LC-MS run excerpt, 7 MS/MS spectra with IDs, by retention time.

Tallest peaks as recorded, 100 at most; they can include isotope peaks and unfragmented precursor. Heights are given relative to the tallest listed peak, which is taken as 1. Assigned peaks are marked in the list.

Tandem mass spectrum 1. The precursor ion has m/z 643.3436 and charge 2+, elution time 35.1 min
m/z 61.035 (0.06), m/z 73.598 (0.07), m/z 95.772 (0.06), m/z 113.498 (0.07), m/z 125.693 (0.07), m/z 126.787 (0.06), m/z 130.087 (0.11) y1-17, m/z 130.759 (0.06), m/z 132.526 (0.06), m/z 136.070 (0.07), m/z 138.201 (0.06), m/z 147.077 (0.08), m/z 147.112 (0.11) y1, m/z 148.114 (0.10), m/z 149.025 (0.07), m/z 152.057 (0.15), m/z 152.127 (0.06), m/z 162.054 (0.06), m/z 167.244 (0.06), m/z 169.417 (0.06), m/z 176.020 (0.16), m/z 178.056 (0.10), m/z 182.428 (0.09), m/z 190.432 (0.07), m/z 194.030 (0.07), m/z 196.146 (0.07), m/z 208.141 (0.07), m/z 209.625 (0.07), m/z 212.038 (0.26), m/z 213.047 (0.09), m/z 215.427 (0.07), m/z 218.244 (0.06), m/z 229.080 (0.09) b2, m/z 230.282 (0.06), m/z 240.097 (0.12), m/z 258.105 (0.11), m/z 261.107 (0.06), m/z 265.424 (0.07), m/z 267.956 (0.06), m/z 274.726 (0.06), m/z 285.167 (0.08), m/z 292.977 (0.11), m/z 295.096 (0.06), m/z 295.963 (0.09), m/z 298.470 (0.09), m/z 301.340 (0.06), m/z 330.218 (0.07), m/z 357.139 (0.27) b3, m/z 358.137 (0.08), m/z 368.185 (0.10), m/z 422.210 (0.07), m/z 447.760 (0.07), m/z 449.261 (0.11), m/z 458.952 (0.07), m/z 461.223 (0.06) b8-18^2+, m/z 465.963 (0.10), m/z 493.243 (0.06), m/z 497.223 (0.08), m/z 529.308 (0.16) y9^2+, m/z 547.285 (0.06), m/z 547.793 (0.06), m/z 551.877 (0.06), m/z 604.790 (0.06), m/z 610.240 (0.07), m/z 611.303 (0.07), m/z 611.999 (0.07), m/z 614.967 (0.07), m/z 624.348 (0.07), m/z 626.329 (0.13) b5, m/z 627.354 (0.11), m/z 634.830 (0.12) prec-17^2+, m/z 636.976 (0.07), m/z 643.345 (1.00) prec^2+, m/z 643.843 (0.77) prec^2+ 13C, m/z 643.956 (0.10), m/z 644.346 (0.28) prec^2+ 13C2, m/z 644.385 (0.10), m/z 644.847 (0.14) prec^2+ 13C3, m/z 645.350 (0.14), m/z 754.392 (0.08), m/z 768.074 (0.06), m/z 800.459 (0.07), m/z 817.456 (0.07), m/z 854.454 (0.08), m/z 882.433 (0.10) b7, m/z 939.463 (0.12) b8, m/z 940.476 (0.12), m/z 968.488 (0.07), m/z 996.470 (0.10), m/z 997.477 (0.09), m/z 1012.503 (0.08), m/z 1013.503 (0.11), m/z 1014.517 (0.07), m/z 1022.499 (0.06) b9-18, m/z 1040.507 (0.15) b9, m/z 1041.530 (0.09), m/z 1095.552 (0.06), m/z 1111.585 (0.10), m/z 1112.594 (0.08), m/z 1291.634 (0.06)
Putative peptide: (ac)-GEQLRQQGTVK 0.99
Explained intensity: 35%

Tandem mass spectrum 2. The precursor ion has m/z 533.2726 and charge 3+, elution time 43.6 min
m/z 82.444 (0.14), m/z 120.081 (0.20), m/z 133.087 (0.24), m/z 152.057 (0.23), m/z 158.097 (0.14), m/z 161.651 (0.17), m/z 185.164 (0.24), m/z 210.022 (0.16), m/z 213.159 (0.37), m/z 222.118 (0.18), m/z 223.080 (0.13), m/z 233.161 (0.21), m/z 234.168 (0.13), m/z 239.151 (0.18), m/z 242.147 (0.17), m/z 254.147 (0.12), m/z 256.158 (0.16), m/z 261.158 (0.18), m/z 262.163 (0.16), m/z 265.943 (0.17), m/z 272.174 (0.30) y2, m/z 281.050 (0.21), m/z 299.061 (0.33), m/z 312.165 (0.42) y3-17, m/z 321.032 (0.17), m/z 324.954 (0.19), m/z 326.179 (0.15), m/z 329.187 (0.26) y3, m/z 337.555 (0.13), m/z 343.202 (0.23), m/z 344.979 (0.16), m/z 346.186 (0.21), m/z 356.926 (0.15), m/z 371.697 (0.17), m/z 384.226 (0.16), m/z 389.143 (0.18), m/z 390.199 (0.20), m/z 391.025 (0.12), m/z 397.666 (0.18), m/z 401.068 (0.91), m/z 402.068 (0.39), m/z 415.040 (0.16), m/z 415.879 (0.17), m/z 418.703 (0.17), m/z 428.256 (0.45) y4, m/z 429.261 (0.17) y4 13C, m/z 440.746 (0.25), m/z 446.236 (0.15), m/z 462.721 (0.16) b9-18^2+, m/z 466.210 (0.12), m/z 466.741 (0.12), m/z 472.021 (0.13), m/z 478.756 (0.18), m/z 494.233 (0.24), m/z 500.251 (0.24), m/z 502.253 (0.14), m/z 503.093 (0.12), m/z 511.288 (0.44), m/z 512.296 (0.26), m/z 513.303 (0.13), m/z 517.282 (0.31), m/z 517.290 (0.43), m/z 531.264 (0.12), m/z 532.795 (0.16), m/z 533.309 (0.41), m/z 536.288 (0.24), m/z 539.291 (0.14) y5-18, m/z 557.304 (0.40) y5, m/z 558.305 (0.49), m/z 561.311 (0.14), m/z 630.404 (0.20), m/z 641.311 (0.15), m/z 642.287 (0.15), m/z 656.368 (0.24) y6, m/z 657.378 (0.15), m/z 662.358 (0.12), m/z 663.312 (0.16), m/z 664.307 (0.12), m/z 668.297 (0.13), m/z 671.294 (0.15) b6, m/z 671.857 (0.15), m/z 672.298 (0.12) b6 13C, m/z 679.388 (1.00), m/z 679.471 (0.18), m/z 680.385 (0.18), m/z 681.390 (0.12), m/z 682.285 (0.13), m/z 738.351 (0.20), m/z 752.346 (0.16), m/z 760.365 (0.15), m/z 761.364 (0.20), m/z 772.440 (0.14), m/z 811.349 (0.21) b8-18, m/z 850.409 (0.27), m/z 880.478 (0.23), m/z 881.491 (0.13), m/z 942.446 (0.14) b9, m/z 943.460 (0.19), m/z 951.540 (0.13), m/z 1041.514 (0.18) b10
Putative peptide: KTDPDNASLVEVGPR 0.90
Explained intensity: 16%
Likely also present: FLDHQPPPYGPGGGR, 3+, precursor 532.26. Ions: b2 261.158, y6 500.251, y7 663.312, b6 738.351, y8 760.365

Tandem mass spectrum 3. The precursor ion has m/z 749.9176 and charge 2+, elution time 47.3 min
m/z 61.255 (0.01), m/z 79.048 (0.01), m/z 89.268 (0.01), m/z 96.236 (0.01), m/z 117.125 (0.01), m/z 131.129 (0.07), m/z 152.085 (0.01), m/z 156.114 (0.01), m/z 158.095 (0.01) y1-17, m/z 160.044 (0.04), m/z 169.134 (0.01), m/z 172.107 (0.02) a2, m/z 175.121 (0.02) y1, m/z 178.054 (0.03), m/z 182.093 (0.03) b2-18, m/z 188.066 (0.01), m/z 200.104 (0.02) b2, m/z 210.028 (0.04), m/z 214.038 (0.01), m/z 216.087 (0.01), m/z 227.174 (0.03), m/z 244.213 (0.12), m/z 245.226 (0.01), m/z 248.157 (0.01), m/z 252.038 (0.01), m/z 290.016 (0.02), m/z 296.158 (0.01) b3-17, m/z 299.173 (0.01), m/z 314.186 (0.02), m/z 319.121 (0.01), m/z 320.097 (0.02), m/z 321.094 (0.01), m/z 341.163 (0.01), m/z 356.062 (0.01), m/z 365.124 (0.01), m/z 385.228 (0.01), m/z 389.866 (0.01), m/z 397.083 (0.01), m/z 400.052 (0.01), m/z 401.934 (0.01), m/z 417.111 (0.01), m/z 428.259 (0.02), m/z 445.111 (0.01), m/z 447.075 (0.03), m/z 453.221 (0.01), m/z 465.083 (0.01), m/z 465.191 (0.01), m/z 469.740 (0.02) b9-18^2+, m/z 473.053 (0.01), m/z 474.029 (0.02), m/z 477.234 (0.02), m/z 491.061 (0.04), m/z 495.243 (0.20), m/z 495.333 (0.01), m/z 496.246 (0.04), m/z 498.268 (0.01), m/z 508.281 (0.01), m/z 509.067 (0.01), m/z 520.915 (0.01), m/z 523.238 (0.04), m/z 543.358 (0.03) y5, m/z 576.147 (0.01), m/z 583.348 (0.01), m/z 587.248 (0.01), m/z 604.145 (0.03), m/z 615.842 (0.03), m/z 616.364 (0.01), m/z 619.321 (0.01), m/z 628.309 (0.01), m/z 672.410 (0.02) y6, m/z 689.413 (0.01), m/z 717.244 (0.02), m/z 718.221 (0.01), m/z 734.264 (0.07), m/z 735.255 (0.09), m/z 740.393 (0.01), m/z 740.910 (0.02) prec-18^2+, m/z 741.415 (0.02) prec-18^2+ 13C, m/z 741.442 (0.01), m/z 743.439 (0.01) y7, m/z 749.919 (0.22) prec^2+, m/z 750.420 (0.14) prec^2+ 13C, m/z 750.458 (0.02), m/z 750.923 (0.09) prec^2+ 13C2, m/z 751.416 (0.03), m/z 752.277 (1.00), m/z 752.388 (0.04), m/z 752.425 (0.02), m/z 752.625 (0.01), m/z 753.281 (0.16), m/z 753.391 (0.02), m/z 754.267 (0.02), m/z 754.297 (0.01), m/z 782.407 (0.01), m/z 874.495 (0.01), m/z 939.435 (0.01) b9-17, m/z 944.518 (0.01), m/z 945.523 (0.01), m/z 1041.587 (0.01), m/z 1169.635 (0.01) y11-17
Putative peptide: QALEASRAELLAAR 0.90
Explained intensity: 19%

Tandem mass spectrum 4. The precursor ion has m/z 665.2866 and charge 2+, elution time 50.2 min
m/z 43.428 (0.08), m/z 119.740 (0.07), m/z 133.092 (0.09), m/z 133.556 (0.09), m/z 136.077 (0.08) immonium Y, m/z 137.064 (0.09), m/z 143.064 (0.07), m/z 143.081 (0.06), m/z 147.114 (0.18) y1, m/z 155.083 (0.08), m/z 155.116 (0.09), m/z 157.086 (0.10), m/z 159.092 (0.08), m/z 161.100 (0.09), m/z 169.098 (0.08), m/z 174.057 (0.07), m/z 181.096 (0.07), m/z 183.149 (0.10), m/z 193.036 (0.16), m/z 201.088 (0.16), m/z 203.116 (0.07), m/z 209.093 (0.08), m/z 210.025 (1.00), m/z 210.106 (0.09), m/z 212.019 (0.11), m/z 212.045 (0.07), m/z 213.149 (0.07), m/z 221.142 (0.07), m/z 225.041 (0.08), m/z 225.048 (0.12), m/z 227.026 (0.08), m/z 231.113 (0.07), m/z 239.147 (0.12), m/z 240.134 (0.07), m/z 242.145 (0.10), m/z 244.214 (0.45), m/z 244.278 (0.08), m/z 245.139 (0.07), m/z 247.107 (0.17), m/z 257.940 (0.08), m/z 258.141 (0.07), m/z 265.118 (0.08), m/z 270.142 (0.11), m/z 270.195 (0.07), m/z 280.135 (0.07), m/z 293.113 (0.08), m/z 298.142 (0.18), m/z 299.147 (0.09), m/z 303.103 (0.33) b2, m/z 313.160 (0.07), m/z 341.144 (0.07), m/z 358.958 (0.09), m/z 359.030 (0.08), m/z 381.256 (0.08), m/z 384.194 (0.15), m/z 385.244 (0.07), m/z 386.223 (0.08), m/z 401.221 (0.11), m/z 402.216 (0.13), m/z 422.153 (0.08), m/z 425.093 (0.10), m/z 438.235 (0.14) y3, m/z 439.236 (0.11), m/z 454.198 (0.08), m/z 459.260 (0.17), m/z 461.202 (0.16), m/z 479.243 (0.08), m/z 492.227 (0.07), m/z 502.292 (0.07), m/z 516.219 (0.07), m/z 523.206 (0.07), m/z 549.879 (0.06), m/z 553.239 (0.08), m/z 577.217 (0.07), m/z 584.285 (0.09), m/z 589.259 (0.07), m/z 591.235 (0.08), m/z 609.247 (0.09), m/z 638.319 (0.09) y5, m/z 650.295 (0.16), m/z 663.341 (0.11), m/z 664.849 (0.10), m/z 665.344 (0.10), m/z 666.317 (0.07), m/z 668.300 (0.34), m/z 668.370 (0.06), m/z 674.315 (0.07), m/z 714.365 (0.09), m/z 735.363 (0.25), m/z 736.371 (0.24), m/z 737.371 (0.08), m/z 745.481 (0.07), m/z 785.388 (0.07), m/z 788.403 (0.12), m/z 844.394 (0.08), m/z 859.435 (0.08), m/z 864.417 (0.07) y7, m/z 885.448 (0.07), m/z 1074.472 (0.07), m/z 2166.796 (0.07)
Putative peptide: (ac)-MEYEPAEYQK 0.90
Explained intensity: 8%

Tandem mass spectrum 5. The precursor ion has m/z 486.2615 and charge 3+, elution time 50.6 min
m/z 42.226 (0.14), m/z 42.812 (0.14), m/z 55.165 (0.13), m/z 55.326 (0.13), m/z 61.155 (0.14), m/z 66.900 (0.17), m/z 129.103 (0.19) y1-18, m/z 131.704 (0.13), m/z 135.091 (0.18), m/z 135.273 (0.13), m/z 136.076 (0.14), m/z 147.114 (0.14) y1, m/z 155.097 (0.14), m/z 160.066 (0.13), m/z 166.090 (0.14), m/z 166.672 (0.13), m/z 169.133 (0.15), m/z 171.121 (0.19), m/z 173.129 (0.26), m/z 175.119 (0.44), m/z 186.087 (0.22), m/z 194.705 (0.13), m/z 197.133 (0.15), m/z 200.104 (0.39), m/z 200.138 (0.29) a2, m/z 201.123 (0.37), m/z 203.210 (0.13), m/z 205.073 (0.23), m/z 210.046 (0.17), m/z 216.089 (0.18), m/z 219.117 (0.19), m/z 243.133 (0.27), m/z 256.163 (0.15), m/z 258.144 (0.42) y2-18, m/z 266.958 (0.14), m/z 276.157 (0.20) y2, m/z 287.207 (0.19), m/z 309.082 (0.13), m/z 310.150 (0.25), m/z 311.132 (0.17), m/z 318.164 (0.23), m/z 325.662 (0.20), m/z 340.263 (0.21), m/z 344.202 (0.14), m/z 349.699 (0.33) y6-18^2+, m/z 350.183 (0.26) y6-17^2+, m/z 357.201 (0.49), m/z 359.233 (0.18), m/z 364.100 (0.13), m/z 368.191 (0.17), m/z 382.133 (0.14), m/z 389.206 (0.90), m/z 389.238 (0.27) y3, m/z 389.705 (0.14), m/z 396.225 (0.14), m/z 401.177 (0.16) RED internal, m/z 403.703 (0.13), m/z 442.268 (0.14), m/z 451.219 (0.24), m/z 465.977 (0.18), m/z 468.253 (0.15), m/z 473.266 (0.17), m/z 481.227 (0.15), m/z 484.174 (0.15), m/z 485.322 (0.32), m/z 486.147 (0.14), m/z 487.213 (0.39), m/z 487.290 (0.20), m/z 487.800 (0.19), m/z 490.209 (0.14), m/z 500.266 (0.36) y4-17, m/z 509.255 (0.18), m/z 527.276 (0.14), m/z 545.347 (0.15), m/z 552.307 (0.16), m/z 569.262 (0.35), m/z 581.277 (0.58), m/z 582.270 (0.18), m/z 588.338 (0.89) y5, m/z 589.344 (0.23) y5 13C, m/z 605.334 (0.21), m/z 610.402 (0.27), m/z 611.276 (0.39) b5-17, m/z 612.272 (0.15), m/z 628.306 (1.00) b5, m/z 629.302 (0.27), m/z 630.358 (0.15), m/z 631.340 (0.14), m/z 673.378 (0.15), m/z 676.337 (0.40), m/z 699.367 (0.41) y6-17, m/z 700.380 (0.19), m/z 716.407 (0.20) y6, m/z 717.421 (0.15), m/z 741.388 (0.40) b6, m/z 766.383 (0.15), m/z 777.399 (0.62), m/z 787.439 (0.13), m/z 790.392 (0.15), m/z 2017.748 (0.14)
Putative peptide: NLREDLQAQLEK 0.99
Explained intensity: 26%

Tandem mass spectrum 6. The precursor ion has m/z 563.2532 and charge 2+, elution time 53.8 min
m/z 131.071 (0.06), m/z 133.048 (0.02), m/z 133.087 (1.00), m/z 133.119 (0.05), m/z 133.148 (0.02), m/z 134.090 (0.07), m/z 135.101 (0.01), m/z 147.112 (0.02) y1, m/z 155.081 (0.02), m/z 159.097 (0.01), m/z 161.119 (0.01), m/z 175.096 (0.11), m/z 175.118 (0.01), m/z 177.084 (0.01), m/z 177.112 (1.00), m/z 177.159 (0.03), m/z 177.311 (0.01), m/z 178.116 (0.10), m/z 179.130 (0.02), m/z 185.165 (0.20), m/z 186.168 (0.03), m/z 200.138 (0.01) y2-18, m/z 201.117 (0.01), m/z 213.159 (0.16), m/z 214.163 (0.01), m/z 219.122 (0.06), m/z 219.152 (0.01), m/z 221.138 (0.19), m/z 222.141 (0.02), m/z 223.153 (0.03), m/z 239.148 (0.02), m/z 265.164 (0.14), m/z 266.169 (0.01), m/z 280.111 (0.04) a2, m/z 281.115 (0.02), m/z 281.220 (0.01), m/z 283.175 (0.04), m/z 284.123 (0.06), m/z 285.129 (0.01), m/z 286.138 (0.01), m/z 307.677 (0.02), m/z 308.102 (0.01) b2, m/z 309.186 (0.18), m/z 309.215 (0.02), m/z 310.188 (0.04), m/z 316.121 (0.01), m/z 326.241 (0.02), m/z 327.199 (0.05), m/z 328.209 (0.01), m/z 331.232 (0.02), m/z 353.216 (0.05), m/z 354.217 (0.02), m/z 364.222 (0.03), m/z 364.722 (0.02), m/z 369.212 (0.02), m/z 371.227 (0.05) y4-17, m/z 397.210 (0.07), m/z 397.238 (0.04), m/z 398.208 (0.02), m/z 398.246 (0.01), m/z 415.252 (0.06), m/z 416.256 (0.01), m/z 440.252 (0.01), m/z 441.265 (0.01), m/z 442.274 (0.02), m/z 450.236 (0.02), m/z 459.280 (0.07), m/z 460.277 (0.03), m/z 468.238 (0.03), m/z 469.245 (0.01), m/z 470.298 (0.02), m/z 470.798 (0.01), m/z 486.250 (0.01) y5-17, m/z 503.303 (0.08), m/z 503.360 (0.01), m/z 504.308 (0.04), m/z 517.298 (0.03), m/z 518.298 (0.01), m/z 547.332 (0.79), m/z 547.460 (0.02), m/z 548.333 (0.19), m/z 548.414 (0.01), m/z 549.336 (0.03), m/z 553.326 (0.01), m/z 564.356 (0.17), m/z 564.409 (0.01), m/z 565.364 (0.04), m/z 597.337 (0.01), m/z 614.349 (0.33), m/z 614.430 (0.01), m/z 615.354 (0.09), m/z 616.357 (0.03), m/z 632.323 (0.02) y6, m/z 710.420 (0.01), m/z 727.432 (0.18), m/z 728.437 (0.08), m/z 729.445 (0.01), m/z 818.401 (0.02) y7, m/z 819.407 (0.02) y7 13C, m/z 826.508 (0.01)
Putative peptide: C(cam)FWEDAVAK 0.90
Explained intensity: 3%

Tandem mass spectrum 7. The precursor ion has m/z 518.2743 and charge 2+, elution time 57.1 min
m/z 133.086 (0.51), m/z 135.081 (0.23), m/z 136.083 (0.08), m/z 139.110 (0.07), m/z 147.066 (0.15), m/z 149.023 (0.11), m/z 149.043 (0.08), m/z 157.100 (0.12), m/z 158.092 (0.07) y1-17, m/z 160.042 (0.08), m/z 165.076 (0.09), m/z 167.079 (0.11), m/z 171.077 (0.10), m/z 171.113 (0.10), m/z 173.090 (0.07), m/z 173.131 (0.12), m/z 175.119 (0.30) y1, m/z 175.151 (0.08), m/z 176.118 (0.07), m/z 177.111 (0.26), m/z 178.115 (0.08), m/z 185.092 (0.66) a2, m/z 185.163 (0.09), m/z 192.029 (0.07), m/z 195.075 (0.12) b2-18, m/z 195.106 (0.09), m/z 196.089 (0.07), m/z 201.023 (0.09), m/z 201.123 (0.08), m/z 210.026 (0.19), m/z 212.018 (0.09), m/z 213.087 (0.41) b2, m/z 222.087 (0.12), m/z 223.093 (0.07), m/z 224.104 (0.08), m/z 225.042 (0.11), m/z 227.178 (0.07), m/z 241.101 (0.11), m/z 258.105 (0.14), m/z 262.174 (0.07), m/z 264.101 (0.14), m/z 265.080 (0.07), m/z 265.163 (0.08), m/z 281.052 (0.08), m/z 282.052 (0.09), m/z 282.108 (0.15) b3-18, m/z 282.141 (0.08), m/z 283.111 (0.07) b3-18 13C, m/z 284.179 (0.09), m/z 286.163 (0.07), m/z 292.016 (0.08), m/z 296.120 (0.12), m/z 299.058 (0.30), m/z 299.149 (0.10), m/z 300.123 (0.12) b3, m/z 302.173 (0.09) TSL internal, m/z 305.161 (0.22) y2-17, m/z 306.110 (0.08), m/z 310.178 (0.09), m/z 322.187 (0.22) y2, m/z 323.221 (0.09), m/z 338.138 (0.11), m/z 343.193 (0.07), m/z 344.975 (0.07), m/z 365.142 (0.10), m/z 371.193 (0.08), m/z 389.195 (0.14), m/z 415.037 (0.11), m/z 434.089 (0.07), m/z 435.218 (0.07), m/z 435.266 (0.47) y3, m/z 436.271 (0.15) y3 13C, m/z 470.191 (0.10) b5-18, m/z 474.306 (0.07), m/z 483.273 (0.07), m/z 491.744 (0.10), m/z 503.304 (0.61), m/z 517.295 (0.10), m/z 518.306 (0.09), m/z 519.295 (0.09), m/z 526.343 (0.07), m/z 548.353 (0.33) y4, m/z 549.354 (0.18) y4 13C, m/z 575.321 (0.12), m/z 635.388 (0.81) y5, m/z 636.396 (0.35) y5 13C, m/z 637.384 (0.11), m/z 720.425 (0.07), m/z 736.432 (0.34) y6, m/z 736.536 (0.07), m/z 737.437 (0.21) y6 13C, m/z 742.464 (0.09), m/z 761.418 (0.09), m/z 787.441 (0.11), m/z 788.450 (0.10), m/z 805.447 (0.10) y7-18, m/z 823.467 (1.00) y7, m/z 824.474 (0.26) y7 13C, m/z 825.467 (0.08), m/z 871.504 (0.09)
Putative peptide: DPSTSLLFR 0.99
Explained intensity: 44%

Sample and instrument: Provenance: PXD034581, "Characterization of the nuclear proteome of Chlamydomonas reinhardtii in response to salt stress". Species sampled: Chlamydomonas reinhardtii. The study examines how the green alga Chlamydomonas reinhardtii adapts to moderate salt stress, which raises neutral lipid content without slowing growth. Exponential-phase cultures were given 0.1 M NaCl or plain TAP medium for 24 hours, and the nuclear proteome was compared in three biological replicates per condition. Conditions of this sample: strain: CC-503 cw92 mt+; material: cells; extract: nuclear proteins; medium: TAP medium; time: 24 h. The peptides come from proteins digested with trypsin. Analysis was carried out on maXis.